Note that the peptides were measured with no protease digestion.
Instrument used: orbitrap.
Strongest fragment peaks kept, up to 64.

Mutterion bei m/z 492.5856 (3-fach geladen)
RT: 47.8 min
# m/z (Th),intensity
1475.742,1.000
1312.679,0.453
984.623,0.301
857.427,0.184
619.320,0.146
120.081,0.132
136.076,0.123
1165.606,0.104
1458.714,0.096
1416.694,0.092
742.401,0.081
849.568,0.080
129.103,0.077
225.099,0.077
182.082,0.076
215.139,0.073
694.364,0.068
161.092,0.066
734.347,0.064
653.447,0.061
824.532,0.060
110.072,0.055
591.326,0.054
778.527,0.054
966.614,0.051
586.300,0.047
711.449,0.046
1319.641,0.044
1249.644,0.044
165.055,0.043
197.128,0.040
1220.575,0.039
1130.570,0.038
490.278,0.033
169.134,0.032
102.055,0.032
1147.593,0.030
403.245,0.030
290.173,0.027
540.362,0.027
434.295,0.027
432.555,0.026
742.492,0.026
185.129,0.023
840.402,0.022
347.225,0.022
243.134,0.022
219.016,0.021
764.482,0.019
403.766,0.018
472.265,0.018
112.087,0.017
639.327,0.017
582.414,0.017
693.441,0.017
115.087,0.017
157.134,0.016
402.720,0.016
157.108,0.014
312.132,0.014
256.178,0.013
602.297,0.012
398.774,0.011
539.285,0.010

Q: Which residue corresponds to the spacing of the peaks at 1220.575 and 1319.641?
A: Between the peaks lies a gap of 99.066, matching valine (V), for which the residue mass is 99.068.

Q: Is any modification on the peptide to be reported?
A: No, none.

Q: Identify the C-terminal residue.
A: Residue: tyrosine (Y).

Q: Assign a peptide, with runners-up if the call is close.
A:
* RVFSEDRTRFY | 99%

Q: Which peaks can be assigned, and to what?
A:
immonium E 102.055
immonium R-NH3 112.087
immonium F 120.081
immonium Y 136.076
y1 182.082
b2 256.178
b3 403.245
b4-H2O 472.265
b4 490.278
y4 586.300
a5 591.326
b5-NH3 602.297
b5 619.320
b10-NH3++ 639.327
b6 734.347
y5 742.401
y6-NH3 840.402
y6 857.427
b9-NH3 1130.570
b9 1147.593
y9 1220.575
y10 1319.641
parent 1475.742

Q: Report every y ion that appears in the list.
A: y1, y4, y5, y6, y9 and y10.